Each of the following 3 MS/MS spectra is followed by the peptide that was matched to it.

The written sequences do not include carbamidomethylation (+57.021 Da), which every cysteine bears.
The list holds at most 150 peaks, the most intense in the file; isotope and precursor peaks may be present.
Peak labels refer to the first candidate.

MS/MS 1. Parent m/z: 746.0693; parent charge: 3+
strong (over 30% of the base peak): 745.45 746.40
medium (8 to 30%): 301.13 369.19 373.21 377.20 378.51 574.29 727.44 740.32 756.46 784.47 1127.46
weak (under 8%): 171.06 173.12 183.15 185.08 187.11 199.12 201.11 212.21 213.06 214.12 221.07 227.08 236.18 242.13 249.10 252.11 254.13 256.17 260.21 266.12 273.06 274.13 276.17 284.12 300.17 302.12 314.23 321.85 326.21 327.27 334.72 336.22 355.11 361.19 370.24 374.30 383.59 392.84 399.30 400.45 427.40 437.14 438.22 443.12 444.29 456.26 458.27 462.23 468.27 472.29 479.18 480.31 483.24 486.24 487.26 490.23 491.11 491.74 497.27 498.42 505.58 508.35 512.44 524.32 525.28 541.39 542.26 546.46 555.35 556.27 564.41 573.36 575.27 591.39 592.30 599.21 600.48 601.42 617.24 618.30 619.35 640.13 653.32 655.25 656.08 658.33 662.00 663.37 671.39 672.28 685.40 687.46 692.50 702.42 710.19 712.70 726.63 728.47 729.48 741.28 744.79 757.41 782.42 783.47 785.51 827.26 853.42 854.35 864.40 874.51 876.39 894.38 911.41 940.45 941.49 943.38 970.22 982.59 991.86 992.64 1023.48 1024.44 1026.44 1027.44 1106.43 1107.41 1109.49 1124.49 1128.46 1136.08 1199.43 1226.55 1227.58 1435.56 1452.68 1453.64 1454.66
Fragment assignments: 369.19 is y3 +DVK[Label:13C(6)15N(2)]; 483.24 is y4 +N; 619.35 is y5 +K[Label:13C(6)15N(2)]; 782.42 is y6 +Y; 911.41 is y7 +E; 1026.44 is y8 +D; 1127.46 is y9 +T; 564.41 is y9 2+; 1226.55 is y10 +V; 1452.68 is y12 +PE; 943.38 is y16 2+; 438.22 is b4; 574.29 is b5 +K[Label:13C(6)15N(2)]; 671.39 is b6 +P; 336.22 is b6 2+; 784.47 is b7 +L; 392.84 is b7 2+; 663.37 is b12 2+; 894.38 is y7-NH3; 653.32 is b6-H2O; 740.32 is precursor-H2O 3+; 370.24 is y3 13C; 575.27 is b5 13C; 785.51 is b7 13C; 1027.44 is y8 13C; 1128.46 is y9 13C; 1227.58 is y10 13C; 1453.64 is y12 13C
Best candidate: R[Label:13C(6)15N(4)]SPSK[Label:13C(6)15N(2)]PLPEVTDEYK[Label:13C(6)15N(2)]NDVK[Label:13C(6)15N(2)], firm
Chemical formula: C72[13C]24H156N16[15N]10O33; Protein: Lupus La protein (SSB, P05455); Taxon: Homo sapiens

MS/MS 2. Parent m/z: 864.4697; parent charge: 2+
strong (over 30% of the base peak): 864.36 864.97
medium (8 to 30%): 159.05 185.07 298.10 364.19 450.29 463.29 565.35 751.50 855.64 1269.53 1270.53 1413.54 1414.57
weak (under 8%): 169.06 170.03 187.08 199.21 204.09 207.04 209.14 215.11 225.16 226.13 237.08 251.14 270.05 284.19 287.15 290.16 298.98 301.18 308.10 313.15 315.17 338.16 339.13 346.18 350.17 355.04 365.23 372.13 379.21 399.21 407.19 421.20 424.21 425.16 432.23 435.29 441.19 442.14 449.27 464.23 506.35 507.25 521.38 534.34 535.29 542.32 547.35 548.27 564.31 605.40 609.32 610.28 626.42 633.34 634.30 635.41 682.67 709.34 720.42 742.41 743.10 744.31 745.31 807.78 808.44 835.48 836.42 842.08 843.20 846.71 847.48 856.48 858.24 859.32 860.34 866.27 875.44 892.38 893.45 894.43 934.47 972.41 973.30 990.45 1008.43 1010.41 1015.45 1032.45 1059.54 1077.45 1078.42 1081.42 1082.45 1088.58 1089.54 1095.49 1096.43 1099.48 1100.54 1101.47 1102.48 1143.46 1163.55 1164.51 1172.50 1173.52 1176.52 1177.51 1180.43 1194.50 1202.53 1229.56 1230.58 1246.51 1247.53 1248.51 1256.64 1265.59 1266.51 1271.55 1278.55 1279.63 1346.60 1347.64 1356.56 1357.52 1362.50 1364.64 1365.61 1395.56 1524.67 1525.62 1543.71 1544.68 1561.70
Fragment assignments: 185.07 is y1 +R[Label:13C(6)15N(4)]; 450.29 is y3 +VR[Label:13C(6)15N(4)]; 565.35 is y4 +D; 893.45 is y7 +VND; 1008.43 is y8 +D; 1095.49 is y9 +S; 1194.50 is y10 +V; 1265.59 is y11 +A; 1364.64 is y12 +V; 751.50 is y13 2+ +H; 364.19 is b3 +LLH; 463.29 is b4 +V; 534.34 is b5 +A; 720.42 is b7 +VS; 835.48 is b8 +D; 934.47 is b9 +V; 1163.55 is b11 +ND; 1278.55 is b12 +D; 1543.71 is b14 +VR[Label:13C(6)15N(4)]; 432.23 is y3-H2O; 547.35 is y4-H2O; 875.44 is y7-H2O; 990.45 is y8-H2O; 209.14 is b2-H2O; 346.18 is b3-H2O; 199.21 is a2; 435.29 is a4; 506.35 is a5; 605.40 is a6; 855.64 is precursor-H2O 2+; 365.23 is b3 13C; 464.23 is b4 13C; 535.29 is b5 13C; 836.42 is b8 13C; 894.43 is y7 13C; 1096.43 is y9 13C; 1164.51 is b11 13C; 1266.51 is y11 13C; 1279.63 is b12 13C; 1365.61 is y12 13C; 1544.68 is b14 13C
Best candidate: LLHVAVSDVNDDVR[Label:13C(6)15N(4)]R[Label:13C(6)15N(4)], firm
Chemical formula: C60[13C]12H122N16[15N]8O24; Protein: 26S proteasome non-ATPase regulatory subunit 1 (PSMD1, Q99460); Taxon: Homo sapiens

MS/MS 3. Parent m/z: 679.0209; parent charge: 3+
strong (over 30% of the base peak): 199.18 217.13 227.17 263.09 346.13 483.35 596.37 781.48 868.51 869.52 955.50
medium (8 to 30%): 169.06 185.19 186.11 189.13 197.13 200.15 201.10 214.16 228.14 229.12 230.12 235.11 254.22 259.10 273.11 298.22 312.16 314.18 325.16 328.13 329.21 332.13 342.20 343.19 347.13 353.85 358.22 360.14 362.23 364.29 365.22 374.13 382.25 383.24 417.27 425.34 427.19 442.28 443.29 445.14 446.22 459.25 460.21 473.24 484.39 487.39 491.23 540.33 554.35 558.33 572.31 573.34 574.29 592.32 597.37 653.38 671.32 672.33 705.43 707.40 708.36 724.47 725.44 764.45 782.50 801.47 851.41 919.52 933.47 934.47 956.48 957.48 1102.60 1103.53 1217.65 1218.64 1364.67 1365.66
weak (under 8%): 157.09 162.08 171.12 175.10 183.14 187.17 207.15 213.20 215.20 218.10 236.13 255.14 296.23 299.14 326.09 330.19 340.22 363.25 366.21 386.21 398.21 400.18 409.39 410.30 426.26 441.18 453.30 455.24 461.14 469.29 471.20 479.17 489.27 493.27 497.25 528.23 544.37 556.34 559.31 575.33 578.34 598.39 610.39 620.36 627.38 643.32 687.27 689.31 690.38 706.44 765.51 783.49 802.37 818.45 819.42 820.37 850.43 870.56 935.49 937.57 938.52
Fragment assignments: 254.22 is y2 +VK[Label:13C(6)15N(2)]; 382.25 is y3 +Q; 483.35 is y4 +T; 596.37 is y5 +I; 724.47 is y6 +Q; 781.48 is y7 +G; 868.51 is y8 +S; 955.50 is y9 +S; 1102.60 is y10 +F; 1217.65 is y11 +D; 1364.67 is y12 +F; 227.17 is b2 +LL; 314.18 is b3 +S; 443.29 is b4 +E; 572.31 is b5 +E; 671.32 is b6 +V; 818.45 is b7 +F; 933.47 is b8 +D; 364.29 is y3-H2O; 365.22 is y3-NH3; 578.34 is y5-H2O; 707.40 is y6-NH3; 764.45 is y7-NH3; 937.57 is y9-H2O; 296.23 is b3-H2O; 653.38 is b6-H2O; 199.18 is a2; 366.21 is y3-NH3 13C; 484.39 is y4 13C; 573.34 is b5 13C; 597.37 is y5 13C; 672.33 is b6 13C; 708.36 is y6-NH3 13C; 725.44 is y6 13C; 765.51 is y7-NH3 13C; 782.50 is y7 13C; 869.52 is y8 13C; 934.47 is b8 13C; 956.48 is y9 13C; 1103.53 is y10 13C; 1218.64 is y11 13C; 1365.66 is y12 13C
Best candidate: LLSEEVFDFSSGQITQVK[Label:13C(6)15N(2)], firm
Chemical formula: C85[13C]6H143N19[15N]2O31; Protein: Exportin-1 (XPO1, O14980); Taxon: Homo sapiens

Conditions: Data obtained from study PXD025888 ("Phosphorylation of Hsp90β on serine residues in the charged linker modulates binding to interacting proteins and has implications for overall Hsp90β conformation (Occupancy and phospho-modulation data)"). Organism: Homo sapiens. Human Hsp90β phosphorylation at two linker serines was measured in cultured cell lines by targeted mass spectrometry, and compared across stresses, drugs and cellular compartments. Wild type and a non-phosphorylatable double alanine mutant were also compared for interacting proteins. Instrument: Orbitrap Fusion. Fragment masses are of low resolution, good to about 0.5 m/z.